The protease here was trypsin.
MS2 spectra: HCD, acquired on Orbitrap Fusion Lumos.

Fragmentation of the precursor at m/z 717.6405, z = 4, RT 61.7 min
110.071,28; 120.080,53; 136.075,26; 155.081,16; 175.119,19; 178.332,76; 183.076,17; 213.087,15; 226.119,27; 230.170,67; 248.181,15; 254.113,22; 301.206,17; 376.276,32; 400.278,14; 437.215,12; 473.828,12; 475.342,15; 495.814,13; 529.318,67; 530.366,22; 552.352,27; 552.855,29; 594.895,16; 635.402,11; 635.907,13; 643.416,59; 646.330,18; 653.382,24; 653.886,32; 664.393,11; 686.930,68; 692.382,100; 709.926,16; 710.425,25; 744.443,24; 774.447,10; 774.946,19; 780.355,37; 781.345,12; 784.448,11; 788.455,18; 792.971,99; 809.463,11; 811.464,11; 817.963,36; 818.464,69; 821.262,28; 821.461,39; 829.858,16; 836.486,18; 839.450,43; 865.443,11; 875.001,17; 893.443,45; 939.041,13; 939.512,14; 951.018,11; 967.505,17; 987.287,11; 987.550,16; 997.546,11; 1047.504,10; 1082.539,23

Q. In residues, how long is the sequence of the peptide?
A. Residues: 19.

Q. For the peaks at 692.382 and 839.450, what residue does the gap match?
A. Gap 147.068: phenylalanine (F), residue mass 147.068.

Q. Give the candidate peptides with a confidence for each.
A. [TMT6plex]-AVEYFQDNSPDSPELNK[TMT6plex]VK[TMT6plex] (99%)

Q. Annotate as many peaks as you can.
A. 692.382 b4, 792.971 y10++, 686.930 y8++, 230.170 intact tag, 529.318 b3, 643.416 y7++, 120.080 Imm-F, 839.450 b5, 376.276 y1, 136.075 Imm-Y, 744.443 y9++, 1082.539 b7, 530.366 y5++, 836.486 y11++, 301.206 b1, 967.505 b6, 594.895 y6++, 213.087 int(PD), 475.342 y2, 939.512 a6, 400.278 b2, 473.828 y4++, 784.448 y10-NH3++, 951.018 y13++

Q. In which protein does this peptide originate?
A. Exocyst complex component 7 (EXOC7, Q9UPT5), residues 122 to 140.

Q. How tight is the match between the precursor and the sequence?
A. We calculate m/z 717.6403, so the error is +0.3 ppm.

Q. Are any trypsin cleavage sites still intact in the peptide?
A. Cleavage was missed after K17, for a total of 1.